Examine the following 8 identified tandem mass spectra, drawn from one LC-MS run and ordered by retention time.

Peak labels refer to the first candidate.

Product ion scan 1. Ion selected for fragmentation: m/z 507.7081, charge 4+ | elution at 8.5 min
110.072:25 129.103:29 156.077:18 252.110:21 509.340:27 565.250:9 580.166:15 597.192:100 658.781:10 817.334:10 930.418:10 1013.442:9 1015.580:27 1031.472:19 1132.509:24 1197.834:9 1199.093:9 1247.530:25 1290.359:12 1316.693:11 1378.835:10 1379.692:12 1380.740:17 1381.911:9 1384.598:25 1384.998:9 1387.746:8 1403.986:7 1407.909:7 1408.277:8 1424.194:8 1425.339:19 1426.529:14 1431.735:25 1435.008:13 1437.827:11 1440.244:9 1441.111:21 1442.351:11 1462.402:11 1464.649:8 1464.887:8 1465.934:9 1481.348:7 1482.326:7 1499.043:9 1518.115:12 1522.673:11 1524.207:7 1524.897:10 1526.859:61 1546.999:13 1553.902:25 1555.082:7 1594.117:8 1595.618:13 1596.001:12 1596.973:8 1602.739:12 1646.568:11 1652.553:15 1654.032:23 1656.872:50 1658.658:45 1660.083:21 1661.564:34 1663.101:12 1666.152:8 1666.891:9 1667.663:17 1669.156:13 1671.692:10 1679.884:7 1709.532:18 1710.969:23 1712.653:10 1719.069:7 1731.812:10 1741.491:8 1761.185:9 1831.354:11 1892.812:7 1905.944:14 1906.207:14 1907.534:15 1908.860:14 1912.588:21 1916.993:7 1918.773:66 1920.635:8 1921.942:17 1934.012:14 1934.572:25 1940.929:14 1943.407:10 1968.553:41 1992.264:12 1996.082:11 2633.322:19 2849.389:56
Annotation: y1+ at 156.08 | y5+ at 565.25 | y7+ at 817.33 | y8+ at 930.42 | y9+ at 1031.47 | y10+ at 1132.51 | y11+ at 1247.53 | b2+ at 252.11 | b5+ at 597.19 | y9-H2O+ at 1013.44 | y12-H2O++ at 658.78 | b5-NH3+ at 580.17 | imm H at 110.07
Candidate: NHDDDPSDTTIDHTGHNH (99%)

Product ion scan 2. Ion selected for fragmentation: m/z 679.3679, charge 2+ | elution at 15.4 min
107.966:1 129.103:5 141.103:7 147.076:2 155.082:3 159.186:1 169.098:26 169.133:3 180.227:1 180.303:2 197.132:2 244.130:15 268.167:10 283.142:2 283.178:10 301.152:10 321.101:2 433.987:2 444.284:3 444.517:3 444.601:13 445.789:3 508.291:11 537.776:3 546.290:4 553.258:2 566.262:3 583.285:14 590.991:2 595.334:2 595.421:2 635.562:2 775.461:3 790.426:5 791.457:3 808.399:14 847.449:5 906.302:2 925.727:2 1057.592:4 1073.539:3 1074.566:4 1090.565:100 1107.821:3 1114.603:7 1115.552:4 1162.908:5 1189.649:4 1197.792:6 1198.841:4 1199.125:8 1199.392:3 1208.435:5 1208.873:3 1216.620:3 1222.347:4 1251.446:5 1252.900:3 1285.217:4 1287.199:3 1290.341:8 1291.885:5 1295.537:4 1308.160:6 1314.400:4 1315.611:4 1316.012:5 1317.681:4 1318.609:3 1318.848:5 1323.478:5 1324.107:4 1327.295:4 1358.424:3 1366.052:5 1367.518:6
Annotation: y1+ at 147.08 | y2+ at 244.13 | y3+ at 301.15 | y6+ at 583.29 | y9+ at 808.40 | y12+ at 1090.57 | y13+ at 1189.65 | b2+ at 169.10 | b3+ at 268.17 | b12+ at 1057.59 | b13+ at 1114.60 | y3-H2O+ at 283.14 | y6-NH3+ at 566.26 | y12-NH3+ at 1073.54 | a2+ at 141.10 | internal-PG at 155.08 | internal-PGK at 283.18 | internal-PGKPGA at 508.29
Candidate: APVPGKPGAPGQGPQ (99%)

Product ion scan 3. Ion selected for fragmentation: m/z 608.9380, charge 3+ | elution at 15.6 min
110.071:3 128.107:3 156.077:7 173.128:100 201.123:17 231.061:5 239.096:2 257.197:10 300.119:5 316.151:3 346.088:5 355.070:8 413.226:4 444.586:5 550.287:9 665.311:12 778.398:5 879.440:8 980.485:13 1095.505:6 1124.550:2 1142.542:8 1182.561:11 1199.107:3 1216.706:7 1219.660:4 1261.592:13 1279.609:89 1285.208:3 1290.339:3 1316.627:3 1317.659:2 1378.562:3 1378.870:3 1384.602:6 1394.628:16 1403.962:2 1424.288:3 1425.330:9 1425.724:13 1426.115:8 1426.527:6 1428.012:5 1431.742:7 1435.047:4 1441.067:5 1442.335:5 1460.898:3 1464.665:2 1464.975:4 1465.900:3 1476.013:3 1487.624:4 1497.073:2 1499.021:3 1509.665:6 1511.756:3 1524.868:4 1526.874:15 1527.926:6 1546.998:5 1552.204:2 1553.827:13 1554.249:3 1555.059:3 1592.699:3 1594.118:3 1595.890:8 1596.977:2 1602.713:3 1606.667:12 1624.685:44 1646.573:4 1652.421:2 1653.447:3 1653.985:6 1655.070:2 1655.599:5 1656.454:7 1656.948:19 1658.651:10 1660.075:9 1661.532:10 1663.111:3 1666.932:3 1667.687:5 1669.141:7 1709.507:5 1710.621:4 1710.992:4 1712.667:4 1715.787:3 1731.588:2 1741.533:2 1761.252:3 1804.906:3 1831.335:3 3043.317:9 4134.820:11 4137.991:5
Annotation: y1+ at 156.08 | y3+ at 413.23 | y4+ at 550.29 | y5+ at 665.31 | y6+ at 778.40 | y7+ at 879.44 | y8+ at 980.49 | y9+ at 1095.51 | y10+ at 1182.56 | y11+ at 1279.61 | y12+ at 1394.63 | y13+ at 1509.67 | y14+ at 1624.69 | b2+ at 201.12 | b3+ at 316.15 | y11-H2O+ at 1261.59 | y14-H2O+ at 1606.67 | a2+ at 173.13 | internal-DD at 231.06 | internal-DPS at 300.12 | internal-DDD at 346.09 | imm H at 110.07
Candidate: SIDDDPSDTTIDHTRH (99%)

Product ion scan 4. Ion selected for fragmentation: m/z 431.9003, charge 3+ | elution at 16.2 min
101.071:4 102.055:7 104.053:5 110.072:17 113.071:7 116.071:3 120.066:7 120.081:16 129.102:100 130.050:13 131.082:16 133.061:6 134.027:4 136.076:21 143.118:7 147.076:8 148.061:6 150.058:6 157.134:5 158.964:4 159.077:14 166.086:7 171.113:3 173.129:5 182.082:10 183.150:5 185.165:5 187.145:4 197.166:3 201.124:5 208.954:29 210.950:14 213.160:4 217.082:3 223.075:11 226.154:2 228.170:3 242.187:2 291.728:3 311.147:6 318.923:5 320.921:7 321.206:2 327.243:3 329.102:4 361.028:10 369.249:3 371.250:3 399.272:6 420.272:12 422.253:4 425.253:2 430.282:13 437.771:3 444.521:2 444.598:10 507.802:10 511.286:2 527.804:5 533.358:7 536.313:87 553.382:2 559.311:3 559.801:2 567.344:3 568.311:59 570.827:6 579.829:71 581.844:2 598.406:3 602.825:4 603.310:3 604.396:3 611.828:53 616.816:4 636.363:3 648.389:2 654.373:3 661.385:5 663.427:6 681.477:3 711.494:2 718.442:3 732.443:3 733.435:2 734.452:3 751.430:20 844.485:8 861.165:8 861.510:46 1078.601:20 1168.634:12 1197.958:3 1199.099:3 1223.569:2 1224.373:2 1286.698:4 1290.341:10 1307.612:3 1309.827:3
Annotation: y2+ at 321.21 | y3+ at 420.27 | y4+ at 533.36 | y5+ at 604.40 | y6+ at 718.44 | y7++ at 437.77 | y8++ at 511.29 | y9+ at 1078.60 | y10++ at 568.31 | y11++ at 611.83 | b2+ at 159.08 | y10-CH4SO++ at 536.31 | y10-NH3++ at 559.80 | y11-CH4SO++ at 579.83 | y11-H2O++ at 602.83 | y11-NH3++ at 603.31 | a2+ at 131.08 | imm M at 104.05 | imm F at 120.08
Candidate: ASGGM(ox)RNALVRF-(amid) (99%)

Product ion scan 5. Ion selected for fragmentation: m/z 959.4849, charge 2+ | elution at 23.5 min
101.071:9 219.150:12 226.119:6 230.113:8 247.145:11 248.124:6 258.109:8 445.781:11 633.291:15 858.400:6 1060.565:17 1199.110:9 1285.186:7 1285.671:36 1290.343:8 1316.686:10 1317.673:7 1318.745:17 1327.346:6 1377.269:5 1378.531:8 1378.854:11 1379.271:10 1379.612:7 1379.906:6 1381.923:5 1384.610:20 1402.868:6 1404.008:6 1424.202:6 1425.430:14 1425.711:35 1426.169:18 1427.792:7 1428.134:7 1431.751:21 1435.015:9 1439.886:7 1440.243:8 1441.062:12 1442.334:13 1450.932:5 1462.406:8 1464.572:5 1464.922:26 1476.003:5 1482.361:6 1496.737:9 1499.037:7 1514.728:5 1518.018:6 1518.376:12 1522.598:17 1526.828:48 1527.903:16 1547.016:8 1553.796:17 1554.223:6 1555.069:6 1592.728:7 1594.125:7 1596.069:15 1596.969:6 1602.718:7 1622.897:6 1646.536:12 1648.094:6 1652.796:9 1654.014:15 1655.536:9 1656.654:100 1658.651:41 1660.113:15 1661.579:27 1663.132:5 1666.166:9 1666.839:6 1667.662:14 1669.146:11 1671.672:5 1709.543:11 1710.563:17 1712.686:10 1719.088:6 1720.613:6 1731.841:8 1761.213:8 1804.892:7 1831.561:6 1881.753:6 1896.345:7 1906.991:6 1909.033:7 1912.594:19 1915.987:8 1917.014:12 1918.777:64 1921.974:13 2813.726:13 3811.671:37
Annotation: y2+ at 248.12 | y10+ at 1060.57 | y12+ at 1285.67 | b2+ at 247.15 | b5+ at 633.29 | b7+ at 858.40 | y2-H2O+ at 230.11 | a2+ at 219.15 | imm Q at 101.07
Candidate: FVEQEPQPAKQTISSQT (90%)

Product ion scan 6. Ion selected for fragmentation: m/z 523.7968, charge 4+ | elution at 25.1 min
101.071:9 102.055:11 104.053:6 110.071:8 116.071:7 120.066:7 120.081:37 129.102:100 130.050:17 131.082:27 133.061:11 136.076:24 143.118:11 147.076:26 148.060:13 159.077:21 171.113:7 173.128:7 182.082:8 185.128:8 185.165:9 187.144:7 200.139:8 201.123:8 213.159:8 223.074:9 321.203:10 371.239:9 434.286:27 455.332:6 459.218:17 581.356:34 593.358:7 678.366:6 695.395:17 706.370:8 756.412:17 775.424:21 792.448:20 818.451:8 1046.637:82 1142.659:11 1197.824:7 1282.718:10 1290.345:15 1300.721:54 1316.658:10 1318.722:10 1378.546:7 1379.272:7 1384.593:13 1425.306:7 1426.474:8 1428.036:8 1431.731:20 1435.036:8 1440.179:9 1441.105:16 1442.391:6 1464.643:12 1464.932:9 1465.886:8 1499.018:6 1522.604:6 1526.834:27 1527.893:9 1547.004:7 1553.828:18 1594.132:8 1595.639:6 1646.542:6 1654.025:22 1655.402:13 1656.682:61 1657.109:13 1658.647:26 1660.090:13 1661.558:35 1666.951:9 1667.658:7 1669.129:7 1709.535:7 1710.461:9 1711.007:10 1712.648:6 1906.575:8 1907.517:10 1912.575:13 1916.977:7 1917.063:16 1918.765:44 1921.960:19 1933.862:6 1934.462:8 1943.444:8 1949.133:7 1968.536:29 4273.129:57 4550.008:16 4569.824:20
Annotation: y2+ at 321.20 | y3+ at 434.29 | y4+ at 581.36 | y5+ at 695.40 | y6+ at 792.45 | y15++ at 818.45 | b2+ at 159.08 | b14+ at 1300.72 | b16++ at 756.41 | y5-NH3+ at 678.37 | y6-NH3+ at 775.42 | y18-NH3+ at 1917.06 | b14-H2O+ at 1282.72 | a2+ at 131.08 | imm F at 120.08
Candidate: SAAVKSLGKKAGSDPNFLRF-(amid) (90%)

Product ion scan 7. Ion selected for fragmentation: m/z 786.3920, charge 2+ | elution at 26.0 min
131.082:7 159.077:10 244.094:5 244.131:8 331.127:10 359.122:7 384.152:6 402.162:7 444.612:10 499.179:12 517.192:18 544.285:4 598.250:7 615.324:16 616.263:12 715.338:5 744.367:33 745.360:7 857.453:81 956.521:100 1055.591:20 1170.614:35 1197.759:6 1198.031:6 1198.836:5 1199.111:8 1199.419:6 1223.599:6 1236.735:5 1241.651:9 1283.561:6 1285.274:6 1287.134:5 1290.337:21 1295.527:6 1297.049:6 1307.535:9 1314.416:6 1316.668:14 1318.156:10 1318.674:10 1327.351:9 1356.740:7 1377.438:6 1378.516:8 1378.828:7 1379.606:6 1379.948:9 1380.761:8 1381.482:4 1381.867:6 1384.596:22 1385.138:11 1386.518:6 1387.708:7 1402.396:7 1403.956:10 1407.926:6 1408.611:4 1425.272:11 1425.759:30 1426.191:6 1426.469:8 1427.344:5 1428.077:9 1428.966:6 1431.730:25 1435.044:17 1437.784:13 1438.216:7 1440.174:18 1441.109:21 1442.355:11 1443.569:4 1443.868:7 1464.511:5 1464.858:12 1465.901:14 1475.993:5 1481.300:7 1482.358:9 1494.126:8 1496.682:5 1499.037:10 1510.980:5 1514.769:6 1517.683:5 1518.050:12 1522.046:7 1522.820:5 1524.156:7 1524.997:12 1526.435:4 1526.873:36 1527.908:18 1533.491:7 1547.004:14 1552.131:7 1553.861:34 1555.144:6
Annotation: y2+ at 244.13 | y5+ at 544.29 | y6+ at 615.32 | y7+ at 744.37 | y8+ at 857.45 | y9+ at 956.52 | y10+ at 1055.59 | y11+ at 1170.61 | y12+ at 1241.65 | b2+ at 159.08 | b4+ at 331.13 | b5+ at 402.16 | b6+ at 517.19 | b7+ at 616.26 | b8+ at 715.34 | b5-H2O+ at 384.15 | b6-H2O+ at 499.18 | b7-H2O+ at 598.25 | a2+ at 131.08 | internal-AGD at 244.09 | internal-GDAD at 359.12
Candidate: SAGDADVVIEARSGPQ (99%)

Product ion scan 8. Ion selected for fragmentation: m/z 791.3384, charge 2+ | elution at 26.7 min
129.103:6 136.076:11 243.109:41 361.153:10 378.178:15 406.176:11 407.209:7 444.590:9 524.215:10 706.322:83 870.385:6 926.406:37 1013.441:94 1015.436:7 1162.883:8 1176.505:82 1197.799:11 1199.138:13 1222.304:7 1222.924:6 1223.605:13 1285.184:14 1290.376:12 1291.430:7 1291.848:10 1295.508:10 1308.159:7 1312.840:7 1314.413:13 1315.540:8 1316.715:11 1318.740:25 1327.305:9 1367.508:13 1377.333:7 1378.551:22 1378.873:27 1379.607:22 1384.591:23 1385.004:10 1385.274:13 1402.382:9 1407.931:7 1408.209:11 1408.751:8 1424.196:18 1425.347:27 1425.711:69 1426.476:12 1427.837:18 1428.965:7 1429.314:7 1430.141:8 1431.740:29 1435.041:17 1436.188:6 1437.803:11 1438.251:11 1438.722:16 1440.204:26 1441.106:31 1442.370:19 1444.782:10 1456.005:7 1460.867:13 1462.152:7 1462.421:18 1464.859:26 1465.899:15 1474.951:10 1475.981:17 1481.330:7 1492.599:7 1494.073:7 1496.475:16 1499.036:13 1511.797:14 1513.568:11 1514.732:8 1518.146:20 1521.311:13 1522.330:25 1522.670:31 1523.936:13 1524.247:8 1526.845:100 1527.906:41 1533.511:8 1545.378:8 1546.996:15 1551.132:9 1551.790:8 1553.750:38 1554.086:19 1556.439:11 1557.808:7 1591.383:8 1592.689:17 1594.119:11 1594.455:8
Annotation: y3+ at 407.21 | y6+ at 706.32 | y8+ at 926.41 | y9+ at 1013.44 | y10+ at 1176.51 | b3+ at 243.11 | b4+ at 406.18 | a4+ at 378.18 | imm Y at 136.08
Candidate: AGNYYSGYPSDRTM (90%)

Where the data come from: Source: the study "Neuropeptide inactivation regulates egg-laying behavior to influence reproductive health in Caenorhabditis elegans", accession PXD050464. Origin (species): Caenorhabditis elegans. The study uses mass spectrometry-based peptidomics of whole C. elegans to screen for neuropeptidases and profile their in vivo specificity against endogenous neuropeptides. NEP-2, a neprilysin ortholog, was identified as regulating specific neuropeptides, including those of the egg-laying circuit. The analysis was done without digesting the sample with a protease. The data come from Q Exactive.